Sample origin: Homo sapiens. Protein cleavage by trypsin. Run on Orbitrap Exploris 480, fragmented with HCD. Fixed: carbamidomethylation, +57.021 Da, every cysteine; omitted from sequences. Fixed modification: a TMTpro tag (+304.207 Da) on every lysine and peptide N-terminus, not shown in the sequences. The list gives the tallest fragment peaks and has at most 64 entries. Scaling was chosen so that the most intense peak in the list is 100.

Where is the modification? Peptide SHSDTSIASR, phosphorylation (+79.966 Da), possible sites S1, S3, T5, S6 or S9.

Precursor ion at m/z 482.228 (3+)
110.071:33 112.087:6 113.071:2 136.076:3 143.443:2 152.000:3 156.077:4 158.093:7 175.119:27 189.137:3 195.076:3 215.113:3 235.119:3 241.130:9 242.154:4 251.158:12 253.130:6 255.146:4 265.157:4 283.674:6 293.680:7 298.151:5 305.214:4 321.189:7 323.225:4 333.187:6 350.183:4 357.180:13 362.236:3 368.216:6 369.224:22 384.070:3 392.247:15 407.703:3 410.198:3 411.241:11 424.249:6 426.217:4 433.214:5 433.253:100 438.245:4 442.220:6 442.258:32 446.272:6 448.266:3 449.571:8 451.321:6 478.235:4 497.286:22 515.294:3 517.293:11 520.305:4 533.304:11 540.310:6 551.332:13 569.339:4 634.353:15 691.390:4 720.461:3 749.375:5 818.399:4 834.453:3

S3 is the modified position, so the peptide reads SHS(ph)DTSIASR. Agreement with b2 2+ at 265.157 and b1 at 392.247 is found for S3 but not for S1. S3 fits y6 at 634.353 and y7 at 749.375; the alternative, T5, fails to. Localization to S3 is in line with y5 at 533.304, y6 at 634.353 and y7 at 749.375; localization to S6 is not.

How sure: secure
Fragment matches: 110.071 (H immonium); 175.119 (y1); 392.247 (b1); 634.353 (y6); 357.180 (b4-H3PO4 2+); 533.304 (y5); 449.571 (prec-H3PO4 3+); 158.093 (y1-NH3); 333.187 (y3); 112.087 (R-NH3 immonium); 446.272 (y4); 749.375 (y7); 818.399 (y8-H3PO4); 305.214 (whole tag); 265.157 (b2 2+); 478.235 (y9-H3PO4 2+); 407.703 (b5-H3PO4 2+); 515.294 (y5-H2O)